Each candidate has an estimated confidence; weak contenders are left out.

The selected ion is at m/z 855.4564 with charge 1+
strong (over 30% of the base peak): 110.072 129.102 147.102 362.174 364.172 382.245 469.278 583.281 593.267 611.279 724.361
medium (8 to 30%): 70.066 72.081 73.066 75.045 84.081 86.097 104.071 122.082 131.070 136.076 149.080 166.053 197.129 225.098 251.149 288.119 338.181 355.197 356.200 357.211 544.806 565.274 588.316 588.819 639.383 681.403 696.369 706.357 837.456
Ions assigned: imm. V = 72.081 | imm. L/I = 86.097 | imm. H = 110.072 | int. SH = 225.098 | int. HL = 251.149 | b3+ = 288.119 | int. SHL = 338.181 | y3+ = 382.245 | y4+ = 469.278 | a6+ = 583.281 | b6-H2O+ = 593.267 | b6+ = 611.279 | y6+ = 639.383 | a7+ = 696.369 | b7-H2O+ = 706.357 | b7+ = 724.361
Likeliest peptide: SEAVSHLL
Posterior probability: 99%
Other possibilities: none in contention
Error: -0.8 ppm | Bond coverage: 6 of 7 | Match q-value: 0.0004 | Source protein: Midasin (MDN1, Q9NU22) | Order not fixed by the main ion series: S1-E2

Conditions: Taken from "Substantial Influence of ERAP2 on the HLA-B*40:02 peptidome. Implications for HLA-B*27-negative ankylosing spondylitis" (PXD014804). The sample originates from Homo sapiens. The experiment did not involve protease digestion of the sample. Spectra were acquired by HCD fragmentation; the instrument was Q Exactive.